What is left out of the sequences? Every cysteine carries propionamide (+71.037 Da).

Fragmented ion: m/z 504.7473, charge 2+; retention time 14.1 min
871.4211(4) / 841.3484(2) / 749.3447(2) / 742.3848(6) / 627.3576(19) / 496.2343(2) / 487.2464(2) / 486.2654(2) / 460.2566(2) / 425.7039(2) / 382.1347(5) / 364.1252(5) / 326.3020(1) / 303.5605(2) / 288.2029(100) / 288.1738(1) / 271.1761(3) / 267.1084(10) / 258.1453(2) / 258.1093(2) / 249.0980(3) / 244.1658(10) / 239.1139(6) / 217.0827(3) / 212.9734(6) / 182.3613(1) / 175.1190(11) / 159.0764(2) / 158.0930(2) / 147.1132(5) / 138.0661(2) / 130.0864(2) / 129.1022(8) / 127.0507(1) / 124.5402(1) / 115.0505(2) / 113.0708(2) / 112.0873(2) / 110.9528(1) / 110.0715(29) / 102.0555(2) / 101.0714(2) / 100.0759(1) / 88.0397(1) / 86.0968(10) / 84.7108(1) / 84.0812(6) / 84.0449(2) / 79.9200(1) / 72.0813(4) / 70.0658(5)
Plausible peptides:
- HEDPLQNR (98%)
PTMs: none; Formula: C41H65N15O15; Theoretical neutral mass: 1007.4785 Da; Error: +1.6 ppm; Bond coverage: 4 of 7; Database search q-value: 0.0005; Protein match: Calpain-5 (CAPN5, F1MQD1); Protein positions: 366-373; Protein's organism: Bos taurus; Order not fixed by the main ion series: P4-N7
Assignments:
y1	175.1190
y5	627.3576
y6	742.3848
y7	871.4211
b2	267.1084
b3	382.1347
y1-17	158.0930
b2-18	249.0980
b3-18	364.1252
a2	239.1139
precursor-17^2	496.2343
imm P	70.0658
imm E-18	84.0449
imm L/I	86.0968
imm D	88.0397
imm Q	101.0714
imm E	102.0555
imm H	110.0715
imm R-17	112.0873

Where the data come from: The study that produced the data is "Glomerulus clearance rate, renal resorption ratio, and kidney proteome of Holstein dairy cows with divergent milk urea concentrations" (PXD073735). Sample organism: Bos taurus. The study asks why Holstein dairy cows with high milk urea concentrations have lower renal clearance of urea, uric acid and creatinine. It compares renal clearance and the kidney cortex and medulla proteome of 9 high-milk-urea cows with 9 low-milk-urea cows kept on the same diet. The sample: strain: German Holstein; material: kidney cortex and medulla; medium: total mixed ration, 15% crude protein. Protein digestion was performed with trypsin. The peptides were measured on Q Exactive HF.